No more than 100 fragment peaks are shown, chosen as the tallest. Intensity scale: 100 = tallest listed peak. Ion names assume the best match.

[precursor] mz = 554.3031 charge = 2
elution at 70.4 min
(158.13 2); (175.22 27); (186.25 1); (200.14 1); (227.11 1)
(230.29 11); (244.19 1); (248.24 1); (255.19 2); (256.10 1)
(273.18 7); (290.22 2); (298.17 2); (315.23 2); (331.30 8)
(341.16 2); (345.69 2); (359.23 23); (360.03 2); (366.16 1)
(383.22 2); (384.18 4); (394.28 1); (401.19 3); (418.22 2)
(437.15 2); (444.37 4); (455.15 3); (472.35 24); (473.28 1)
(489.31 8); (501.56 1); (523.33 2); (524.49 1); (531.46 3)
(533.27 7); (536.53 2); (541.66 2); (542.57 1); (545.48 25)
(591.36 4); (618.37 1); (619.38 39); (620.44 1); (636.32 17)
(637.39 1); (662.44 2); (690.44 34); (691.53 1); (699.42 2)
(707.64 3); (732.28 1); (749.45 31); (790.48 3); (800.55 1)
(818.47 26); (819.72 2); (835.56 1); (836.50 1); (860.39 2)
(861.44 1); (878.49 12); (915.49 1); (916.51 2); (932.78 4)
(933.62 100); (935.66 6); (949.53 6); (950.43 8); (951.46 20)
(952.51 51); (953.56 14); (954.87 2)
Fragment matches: {"158.13": "y1-NH3", "175.22": "y1", "273.18": "y2-NH3", "331.30": "a1", "359.23": "b1", "360.03": "b1 isotope", "401.19": "y3-NH3", "418.22": "y3", "444.37": "a2", "472.35": "b2", "473.28": "b2 isotope", "489.31": "y4", "545.48": "prec-H2O^2+", "591.36": "a3", "619.38": "b3", "620.44": "b3 isotope", "636.32": "y5", "637.39": "y5 isotope", "690.44": "b4", "691.53": "b4 isotope", "749.45": "y6", "790.48": "a5", "818.47": "b5", "916.51": "b6-NH3", "933.62": "b6"}
Sequence: (+229.16)-ELFAQDR
Confidence: 99%
Elemental formula: C46[13C]4H79N12[15N]O15; Share of listed intensity explained: 66%; Backbone bonds with an ion: 6 of 6; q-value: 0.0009; Protein: Ankyrin repeat protein (PAPYR_10338, A0ABQ8U654)

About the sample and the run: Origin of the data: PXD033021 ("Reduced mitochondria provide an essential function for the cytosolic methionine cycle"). Organism of origin: Paratrimastix pyriformis. Sample conditions: material: cells; tmt channels: differential centrifugation subcellular fractions (LOPIT). Enzyme: trypsin. The peptide ions were fragmented by CID; the mass spectrometer was Orbitrap Fusion. Fragments were measured at unit resolution, so match them within 0.5 m/z.